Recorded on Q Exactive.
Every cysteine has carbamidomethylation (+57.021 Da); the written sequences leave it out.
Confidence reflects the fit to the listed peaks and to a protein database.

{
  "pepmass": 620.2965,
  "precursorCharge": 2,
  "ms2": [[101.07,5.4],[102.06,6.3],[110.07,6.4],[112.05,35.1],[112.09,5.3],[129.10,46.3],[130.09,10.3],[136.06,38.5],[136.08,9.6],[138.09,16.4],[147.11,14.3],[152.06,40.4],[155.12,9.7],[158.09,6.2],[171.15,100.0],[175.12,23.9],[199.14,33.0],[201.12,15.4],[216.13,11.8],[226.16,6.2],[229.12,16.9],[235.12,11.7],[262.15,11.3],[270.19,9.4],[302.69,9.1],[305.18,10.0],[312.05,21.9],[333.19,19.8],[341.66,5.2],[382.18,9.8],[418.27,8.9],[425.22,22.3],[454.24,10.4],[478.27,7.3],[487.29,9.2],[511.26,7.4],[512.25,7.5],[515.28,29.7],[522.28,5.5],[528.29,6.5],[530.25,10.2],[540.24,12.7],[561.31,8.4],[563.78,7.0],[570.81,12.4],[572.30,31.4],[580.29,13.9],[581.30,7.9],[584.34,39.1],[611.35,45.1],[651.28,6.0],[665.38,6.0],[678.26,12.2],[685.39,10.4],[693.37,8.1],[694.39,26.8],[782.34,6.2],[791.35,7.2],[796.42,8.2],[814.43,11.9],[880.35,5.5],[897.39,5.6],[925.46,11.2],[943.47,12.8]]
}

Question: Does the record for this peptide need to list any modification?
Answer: Yes. To be listed: phosphorylation on S7.

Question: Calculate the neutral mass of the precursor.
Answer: 1238.578 Da; that is (m/z − 1.00728) times 2.

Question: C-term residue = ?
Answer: Lysine (K)

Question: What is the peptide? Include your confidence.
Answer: VVEETPS(+79.97)LGTK (prob. 0.95)

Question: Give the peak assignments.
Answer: 102.06 -> imm(E) | 129.10 -> y1-H2O | 130.09 -> y1-NH3 | 147.11 -> y1 | 171.15 -> a2 | 199.14 -> b2 | 305.18 -> y3 | 341.66 -> y6 2+ | 418.27 -> y4 | 487.29 -> y5-H3PO4 | 584.34 -> y6-H3PO4 | 685.39 -> y7-H3PO4 | 814.43 -> y8-H3PO4 | 943.47 -> y9-H3PO4

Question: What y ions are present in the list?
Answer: y1, y3, y4 and y6.

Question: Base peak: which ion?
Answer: The identity of the m/z 171.15 peak is a2: the first 2 residues (VV), charge 1+, minus CO.

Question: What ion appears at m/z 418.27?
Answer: That peak, m/z 418.27, is y4: the last 4 residues (LGTK), charge 1+.

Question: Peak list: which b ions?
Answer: b2.